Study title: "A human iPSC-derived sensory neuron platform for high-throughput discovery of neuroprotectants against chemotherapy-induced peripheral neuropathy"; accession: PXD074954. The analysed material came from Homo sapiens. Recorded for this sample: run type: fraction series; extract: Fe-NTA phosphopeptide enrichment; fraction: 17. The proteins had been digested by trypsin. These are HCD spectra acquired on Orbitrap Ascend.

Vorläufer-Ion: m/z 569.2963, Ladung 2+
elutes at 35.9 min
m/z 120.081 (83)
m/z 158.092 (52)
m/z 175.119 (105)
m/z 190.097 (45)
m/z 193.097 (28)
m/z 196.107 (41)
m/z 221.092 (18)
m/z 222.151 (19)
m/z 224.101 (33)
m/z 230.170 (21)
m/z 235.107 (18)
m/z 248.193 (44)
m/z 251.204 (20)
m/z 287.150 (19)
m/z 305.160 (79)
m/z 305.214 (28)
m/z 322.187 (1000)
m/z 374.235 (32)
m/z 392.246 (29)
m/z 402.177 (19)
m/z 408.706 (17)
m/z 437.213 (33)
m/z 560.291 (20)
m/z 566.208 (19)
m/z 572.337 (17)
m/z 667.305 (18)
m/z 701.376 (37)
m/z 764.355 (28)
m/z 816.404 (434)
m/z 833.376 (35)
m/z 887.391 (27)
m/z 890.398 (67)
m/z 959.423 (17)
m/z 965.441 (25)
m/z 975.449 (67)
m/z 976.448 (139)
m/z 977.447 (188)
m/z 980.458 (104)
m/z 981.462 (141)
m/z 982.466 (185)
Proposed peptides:
  (tmtpro)-SPPDDFR [fairly high]
Modifications: a TMTpro tag on the N-terminus | Elemental formula: C44[13C]7H77N11[15N]2O16 | Calculated mass: 1136.5787 Da | Matched intensity: 57% | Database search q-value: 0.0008 | Source protein: RNA-binding protein 12B (RBM12B, Q8IXT5) | Protein's organism: Homo sapiens | Neutral mass: 1136.578 Da
What each peak is: 120.081 -> immonium F | 158.092 -> y1-NH3 | 175.119 -> y1 | 305.160 -> y2-NH3 | 305.214 -> tag ion | 322.187 -> y2 | 392.246 -> b1 | 437.213 -> y3 | 560.291 -> p-H2O++ | 701.376 -> b4 | 816.404 -> b5